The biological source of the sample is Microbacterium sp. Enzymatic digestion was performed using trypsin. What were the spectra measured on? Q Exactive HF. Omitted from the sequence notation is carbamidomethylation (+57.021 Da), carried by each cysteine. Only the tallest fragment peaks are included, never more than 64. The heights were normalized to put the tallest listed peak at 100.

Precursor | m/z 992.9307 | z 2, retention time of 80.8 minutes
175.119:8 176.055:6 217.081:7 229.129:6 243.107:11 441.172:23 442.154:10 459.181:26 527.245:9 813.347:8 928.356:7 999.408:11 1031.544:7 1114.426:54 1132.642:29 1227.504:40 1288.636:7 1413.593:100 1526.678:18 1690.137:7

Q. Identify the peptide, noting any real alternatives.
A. SEGNAIWLDADMCSPYR
Confidence in the match: high

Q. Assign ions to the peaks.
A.
ion	m/z
y1	175.119
b2	217.081
GNA internal	243.107
b5-H2O	441.172
b5-NH3	442.154
b5	459.181
y6	813.347
y7	928.356
y8	999.408
y9	1114.426
y10	1227.504
y11	1413.593
y12	1526.678

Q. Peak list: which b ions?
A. b2 and b5.

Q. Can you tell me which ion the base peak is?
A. The ion y11 accounts for m/z 1413.593: the last 11 residues (WLDADMCSPYR), charge 1+.

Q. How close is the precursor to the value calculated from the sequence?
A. m/z calculated: 992.9300. Resulting error: +0.7 ppm.

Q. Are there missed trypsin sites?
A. No missed cleavages.